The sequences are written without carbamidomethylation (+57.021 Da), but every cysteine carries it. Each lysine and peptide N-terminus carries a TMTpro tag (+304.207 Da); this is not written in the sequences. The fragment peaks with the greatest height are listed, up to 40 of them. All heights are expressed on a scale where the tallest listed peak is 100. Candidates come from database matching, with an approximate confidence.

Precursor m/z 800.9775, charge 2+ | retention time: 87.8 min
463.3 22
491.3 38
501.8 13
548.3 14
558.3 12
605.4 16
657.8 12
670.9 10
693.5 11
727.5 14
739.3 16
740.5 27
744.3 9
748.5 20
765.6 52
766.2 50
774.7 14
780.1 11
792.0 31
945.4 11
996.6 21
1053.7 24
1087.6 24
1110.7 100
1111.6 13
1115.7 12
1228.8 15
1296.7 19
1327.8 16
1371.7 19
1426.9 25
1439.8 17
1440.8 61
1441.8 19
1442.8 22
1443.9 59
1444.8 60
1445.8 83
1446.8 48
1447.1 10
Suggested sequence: WGGPSGVGLLVVR
Probability: 99%
Other contenders: none in contention
Chemical formula: C68[13C]7H122N18[15N]2O18
Theoretical neutral mass: 1599.9422 Da
Matched intensity: 36%
Protein: Cysteine desulfurase (KY5_2142, A0A291Q5T6)
Location: 178-190
Protein's organism: Streptomyces formicae
Observed mass: 1599.940 Da
Order not fixed by the main ion series: P4-V7, G8-L9
Fragment assignments: 996.6 (y10), 1053.7 (y11 +G), 1110.7 (y12 +G), 491.3 (b1 +W), 548.3 (b2 +G), 605.4 (b3 +G), 945.4 (b7), 1115.7 (b9 +GL), 1228.8 (b10 +L), 1327.8 (b11 +V), 1426.9 (b12 +V), 463.3 (a1), 1087.6 (a9), 792.0 (p-H2O(2+)), 1111.6 (y12 M+1)

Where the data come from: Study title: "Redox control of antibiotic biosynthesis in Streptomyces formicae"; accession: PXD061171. The biological source of the sample is Streptomyces formicae. Conditions of this sample: material: whole-cell biomass; medium: SFM agar; time: 5 days growth. Protease used: trypsin. Data were collected with CID fragmentation on Orbitrap Eclipse. The fragment scans are low resolution (about ±0.5 m/z).